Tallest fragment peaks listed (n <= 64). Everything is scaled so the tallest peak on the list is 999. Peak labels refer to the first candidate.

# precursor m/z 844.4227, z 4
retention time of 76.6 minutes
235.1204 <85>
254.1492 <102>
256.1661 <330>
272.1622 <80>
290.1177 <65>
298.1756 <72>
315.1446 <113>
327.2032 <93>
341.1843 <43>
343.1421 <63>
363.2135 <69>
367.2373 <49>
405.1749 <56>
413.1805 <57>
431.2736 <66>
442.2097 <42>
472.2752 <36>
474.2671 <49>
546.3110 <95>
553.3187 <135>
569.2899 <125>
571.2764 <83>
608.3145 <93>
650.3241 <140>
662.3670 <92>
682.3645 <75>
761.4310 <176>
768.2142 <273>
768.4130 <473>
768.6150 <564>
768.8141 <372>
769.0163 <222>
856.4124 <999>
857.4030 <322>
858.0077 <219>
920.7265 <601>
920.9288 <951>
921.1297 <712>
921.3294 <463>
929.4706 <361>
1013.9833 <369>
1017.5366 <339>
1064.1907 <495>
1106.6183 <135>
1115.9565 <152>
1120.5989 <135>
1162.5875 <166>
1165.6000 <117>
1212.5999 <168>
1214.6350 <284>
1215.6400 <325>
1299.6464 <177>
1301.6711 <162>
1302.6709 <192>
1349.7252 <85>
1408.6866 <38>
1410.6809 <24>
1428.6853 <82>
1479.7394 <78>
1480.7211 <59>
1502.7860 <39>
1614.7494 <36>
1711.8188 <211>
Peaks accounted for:
mz,ion
431.2736,y(3)
1162.5875,y(9)
1299.6464,y(10)
650.3241,y(10) 2+
1428.6853,y(11)
1614.7494,y(12)
1711.8188,y(13)
856.4124,y(13) 2+
571.2764,y(13) 3+
1212.5999,y(19) 2+
929.4706,y(22) 3+
1064.1907,y(26) 3+
256.1661,b(3)
327.2032,b(4)
474.2671,b(5)
569.2899,b(11) 2+
1349.7252,b(13)
768.4130,b(14) 2+
1410.6809,y(11)-H2O
363.2135,int. PHK
405.1749,int. AAFD
413.1805,int. PWE
662.3670,int. PHKADL
Candidate sequences: {"ALAAFDPHKADLVWQPWEHLESSWEKQR": "firm, 99%"}
Mods: none | Formula: C156H224N42O43 | Calculated monoisotopic mass: 3373.6632 Da | Mass error: -0.5 ppm | Backbone bonds with an ion: 15 of 27 | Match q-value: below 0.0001 | Protein match: Mitotic deacetylase associated SANT domain protein (Mideas, E9Q2I4) | Species: Mus musculus | Residues the ladder does not order: A1-L2, P7-K9, A10-D11, L12-V13, L20-E25, K26-R28
Likely interfering peptide: ALSISPLSDASLDLQR (2+, m/z 843.46): b(3) 272.1622, b(5) 472.2752, y(11) 1214.6350, y(12) 1301.6711

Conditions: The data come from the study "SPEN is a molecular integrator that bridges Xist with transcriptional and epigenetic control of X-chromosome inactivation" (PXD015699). Species: Mus musculus. Recorded for this sample: material: nuclear extract; extract: GFP-trap immunoprecipitate. The protease here was trypsin. Instrument: Q Exactive HF-X, HCD.